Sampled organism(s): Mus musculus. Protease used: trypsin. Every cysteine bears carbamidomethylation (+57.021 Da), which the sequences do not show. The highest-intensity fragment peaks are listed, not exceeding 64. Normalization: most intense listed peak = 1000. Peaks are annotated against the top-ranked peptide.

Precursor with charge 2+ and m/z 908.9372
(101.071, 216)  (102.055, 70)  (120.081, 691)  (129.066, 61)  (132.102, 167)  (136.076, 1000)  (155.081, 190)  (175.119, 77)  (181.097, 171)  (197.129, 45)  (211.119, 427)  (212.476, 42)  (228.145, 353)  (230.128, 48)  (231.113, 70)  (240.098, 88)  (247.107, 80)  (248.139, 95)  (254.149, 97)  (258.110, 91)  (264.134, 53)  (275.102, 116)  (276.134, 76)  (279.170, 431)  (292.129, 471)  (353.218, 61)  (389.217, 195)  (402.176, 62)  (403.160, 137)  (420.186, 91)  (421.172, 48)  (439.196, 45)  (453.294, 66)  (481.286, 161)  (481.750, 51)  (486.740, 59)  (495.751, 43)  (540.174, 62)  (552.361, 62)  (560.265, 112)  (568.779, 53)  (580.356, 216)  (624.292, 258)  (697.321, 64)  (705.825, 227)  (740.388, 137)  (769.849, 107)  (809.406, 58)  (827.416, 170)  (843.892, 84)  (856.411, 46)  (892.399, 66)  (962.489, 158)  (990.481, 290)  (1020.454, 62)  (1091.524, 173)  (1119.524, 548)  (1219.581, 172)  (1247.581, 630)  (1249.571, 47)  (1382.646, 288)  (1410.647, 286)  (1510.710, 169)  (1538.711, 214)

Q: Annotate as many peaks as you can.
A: 132.102 y1 +L | 279.170 y2 +F | 228.145 b2 +AR | 481.286 b5 +PGV | 580.356 b6 +V | 740.388 b7 +C | 827.416 b8 +S | 990.481 b9 +Y | 1119.524 b10 +E | 560.265 b10^2 | 1247.581 b11 +Q | 624.292 b11^2 | 1410.647 b12 +Y | 705.825 b12^2 | 1538.711 b13 +Q | 769.849 b13^2 | 389.217 y3-18 | 211.119 b2-17 | 809.406 b8-18 | 486.740 b9-18^2 | 453.294 a5 | 552.361 a6 | 962.489 a9 | 1091.524 a10 | 1219.581 a11 | 1382.646 a12 | 1510.710 a13 | 155.081 internal PG | 240.098 internal EQ-18 | 248.139 internal QF-28 | 254.149 internal PGV | 258.110 internal EQ | 264.134 internal QY-28 | 276.134 internal QF | 292.129 internal QY | 353.218 internal PGVV | 403.160 internal YEQ-18 | 420.186 internal QYQ | 421.172 internal YEQ | 439.196 internal YQF | 540.174 internal CSYE | 101.071 immonium Q | 102.055 immonium E | 120.081 immonium F | 136.076 immonium Y

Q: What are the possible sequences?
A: ARPGVVCSYEQYQFL
Conf.: 99%
Also possible: none

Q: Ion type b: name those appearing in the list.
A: b2, b5, b6, b7, b8, b9, b10, b11, b12 and b13.

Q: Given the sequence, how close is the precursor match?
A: The calculated m/z comes out at 908.9380, for an error of -0.9 ppm.

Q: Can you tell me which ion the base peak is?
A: m/z 136.076 corresponds to immonium Y, i.e. the immonium ion of tyrosine.